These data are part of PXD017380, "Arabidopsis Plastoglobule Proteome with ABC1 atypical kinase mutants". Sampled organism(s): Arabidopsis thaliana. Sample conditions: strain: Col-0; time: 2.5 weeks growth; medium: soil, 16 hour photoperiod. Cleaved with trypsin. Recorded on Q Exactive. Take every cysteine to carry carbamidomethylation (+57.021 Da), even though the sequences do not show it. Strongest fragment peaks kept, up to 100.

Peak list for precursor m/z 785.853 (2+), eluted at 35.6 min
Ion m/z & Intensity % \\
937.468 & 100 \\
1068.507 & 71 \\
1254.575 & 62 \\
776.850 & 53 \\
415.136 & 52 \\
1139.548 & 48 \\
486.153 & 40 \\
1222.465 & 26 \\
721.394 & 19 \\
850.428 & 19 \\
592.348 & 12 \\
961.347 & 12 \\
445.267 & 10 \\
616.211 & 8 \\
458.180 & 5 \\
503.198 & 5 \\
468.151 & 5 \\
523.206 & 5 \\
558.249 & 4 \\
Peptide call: QGMDAMSEEFNIAK
ID confidence: almost certain, 99%
Molecular formula: C65H103N17O24S2
Theoretical neutral mass: 1569.6803 Da
Cleavages seen: 7 of 13
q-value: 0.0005
Precursor neutral mass: 1569.691 Da
Peaks accounted for: 503.20: b(5), 592.35: y(5), 721.39: y(6), 776.85: precursor-18(2+), 850.43: y(7), 937.47: y(8), 961.35: b(9)-18, 1068.51: y(9), 1139.55: y(10), 1222.47: b(11)-18, 1254.58: y(11)